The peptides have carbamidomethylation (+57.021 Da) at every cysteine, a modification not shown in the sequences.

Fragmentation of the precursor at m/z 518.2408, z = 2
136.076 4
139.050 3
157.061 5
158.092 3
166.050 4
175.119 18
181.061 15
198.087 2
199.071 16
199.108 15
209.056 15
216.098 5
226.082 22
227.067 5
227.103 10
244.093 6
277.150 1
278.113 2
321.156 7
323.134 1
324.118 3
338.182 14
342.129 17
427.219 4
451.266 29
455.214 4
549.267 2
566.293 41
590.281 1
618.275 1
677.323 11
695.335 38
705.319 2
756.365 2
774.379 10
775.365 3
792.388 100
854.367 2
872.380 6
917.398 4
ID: ENPEDIYR
Chance of being right: 99%
PTMs: none | Molecular formula: C44H66N12O17 | Precursor mass error: +0.2 ppm | Explained intensity: 81% | Observed mass: 1034.467 Da | Residues the ladder does not order: E1-N2
Assigned peaks:
136.076 4 imm. Y
139.050 3 unknown
157.061 5 unknown
158.092 3 y1-NH3+
166.050 4 unknown
175.119 18 y1+
181.061 15 unknown
198.087 2 unknown
199.071 16 unknown
199.108 15 PE-CO internal
209.056 15 unknown
216.098 5 a2+
226.082 22 b2-H2O+
227.067 5 b2-NH3+
227.103 10 PE internal
244.093 6 b2+
277.150 1 unknown
278.113 2 unknown
321.156 7 y2-NH3+
323.134 1 b3-H2O+
324.118 3 b3-NH3+
338.182 14 y2+
342.129 17 PED internal
427.219 4 unknown
451.266 29 y3+
455.214 4 PEDI internal
549.267 2 y4-NH3+
566.293 41 y4+
590.281 1 unknown
618.275 1 PEDIY internal
677.323 11 y5-H2O+
695.335 38 y5+
705.319 2 unknown
756.365 2 unknown
774.379 10 y6-H2O+
775.365 3 y6-NH3+
792.388 100 y6+
854.367 2 unknown
872.380 6 unknown
917.398 4 unknown

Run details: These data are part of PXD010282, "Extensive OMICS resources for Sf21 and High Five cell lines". Organisms in this study: Spodoptera frugiperda and Trichoplusia ni. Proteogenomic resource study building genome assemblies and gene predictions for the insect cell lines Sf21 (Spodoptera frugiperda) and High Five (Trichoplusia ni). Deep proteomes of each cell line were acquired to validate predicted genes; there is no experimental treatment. Protease for the digest: trypsin. These are deconvoluted peaks, so an ion of higher charge, the precursor included, can appear at its 1+ m/z.